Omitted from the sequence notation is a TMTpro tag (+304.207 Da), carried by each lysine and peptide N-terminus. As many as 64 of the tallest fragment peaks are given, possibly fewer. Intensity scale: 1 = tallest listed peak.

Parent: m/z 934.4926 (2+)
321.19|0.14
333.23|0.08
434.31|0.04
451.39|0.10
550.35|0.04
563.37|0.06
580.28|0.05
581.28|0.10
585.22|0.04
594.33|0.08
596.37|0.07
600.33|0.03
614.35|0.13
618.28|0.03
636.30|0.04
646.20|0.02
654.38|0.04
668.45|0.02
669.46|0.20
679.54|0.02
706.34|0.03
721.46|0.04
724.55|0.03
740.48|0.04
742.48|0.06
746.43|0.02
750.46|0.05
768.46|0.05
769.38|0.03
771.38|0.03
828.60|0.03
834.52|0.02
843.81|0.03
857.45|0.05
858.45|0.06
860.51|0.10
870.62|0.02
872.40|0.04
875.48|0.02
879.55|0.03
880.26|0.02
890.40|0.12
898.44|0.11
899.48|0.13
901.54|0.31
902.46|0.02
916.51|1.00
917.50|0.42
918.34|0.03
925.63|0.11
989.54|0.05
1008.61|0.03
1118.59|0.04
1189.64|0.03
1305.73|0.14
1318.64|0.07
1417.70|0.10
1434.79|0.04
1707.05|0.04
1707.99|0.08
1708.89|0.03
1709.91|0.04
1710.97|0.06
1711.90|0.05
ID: EEPAEEEAEVK (prob. 0.99)
Modified residues: only the fixed ones
Monoisotopic mass: 1866.9708 Da
Error: -0.1 ppm
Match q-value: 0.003
Residues whose order the peaks leave open: P3-E5
Ions assigned:
mz,ion
451.39,y1
550.35,y2
679.54,y3
750.46,y4
879.55,y5
1008.61,y6
1305.73,y9
1434.79,y10
563.37,b2
860.51,b5
989.54,b6
1118.59,b7
1189.64,b8
1318.64,b9
1417.70,b10
925.63,precursor-H2O(2+)

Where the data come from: The sample under study is from Drosophila melanogaster. The study maps proteins in proximity to the receptor tyrosine kinase Alk in the Drosophila larval brain by in vivo proximity labelling with BirA*, TurboID and miniTurbo fused to endogenous Alk via CRISPR/Cas9 knock-in. Biotinylated proteins were enriched on streptavidin and quantified by multiplexed TMTpro LC-MS/MS against control brains. Experimental condition: material: larval brain; extract: streptavidin pull-down of biotinylated proteins. Proteolysis: trypsin. The fragmentation method was CID, and the measurements were made on Orbitrap Fusion Lumos. Fragments were measured at unit resolution, so match them within 0.5 m/z.